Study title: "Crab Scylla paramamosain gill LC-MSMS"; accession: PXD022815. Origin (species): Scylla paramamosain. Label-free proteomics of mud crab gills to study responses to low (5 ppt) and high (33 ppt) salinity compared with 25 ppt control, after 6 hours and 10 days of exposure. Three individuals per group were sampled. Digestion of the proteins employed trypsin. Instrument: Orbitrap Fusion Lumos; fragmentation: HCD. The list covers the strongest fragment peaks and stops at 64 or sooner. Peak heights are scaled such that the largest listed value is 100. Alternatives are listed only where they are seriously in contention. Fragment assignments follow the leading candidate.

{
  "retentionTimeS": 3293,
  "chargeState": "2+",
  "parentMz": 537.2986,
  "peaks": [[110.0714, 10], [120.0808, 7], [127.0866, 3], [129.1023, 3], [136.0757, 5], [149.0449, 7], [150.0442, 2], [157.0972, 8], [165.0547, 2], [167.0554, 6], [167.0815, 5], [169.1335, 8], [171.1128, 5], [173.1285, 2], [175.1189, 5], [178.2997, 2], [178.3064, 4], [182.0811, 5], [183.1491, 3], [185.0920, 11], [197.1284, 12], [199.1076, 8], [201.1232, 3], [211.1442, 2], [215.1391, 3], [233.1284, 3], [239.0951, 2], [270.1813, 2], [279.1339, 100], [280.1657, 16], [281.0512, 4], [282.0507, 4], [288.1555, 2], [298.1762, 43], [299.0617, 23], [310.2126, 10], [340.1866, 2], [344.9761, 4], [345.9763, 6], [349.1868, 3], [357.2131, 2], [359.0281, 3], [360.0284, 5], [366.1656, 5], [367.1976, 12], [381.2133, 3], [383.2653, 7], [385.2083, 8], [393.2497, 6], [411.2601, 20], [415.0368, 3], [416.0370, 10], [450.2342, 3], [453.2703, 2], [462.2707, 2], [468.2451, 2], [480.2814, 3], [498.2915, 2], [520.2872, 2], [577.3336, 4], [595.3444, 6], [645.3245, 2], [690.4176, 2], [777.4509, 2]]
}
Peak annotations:
y1 182.0811
y2 279.1339
y3 366.1656
b2 199.1076
b3 298.1762
b4 411.2601
b6 595.3444
y6-H2O 645.3245
b3-H2O 280.1657
b4-H2O 393.2497
b6-H2O 577.3336
b7-H2O 690.4176
b8-H2O 777.4509
a2 171.1128
a3 270.1813
a4 383.2653
int. PS-CO 157.0972
int. PS-H2O 167.0815
int. PV-CO 169.1335
int. SL-CO 173.1285
int. LP-CO 183.1491
int. PS 185.0920
int. PV 197.1284
int. SL 201.1232
int. LP 211.1442
int. SLS 288.1555
int. PVL 310.2126
int. PSLS 385.2083
imm. Y 136.0757
Best candidate: TPVLPSLSPY (99%)
PTMs: none
Theoretical neutral mass: 1072.5805 Da
Precursor mass error: +2.0 ppm
Bond coverage: 7 of 9
Protein's organism: Scylla paramamosain
Precursor neutral mass: 1072.583 Da
Specificity: one end was not made by the enzyme
Residues the ladder does not order: T1-P2, P5-S6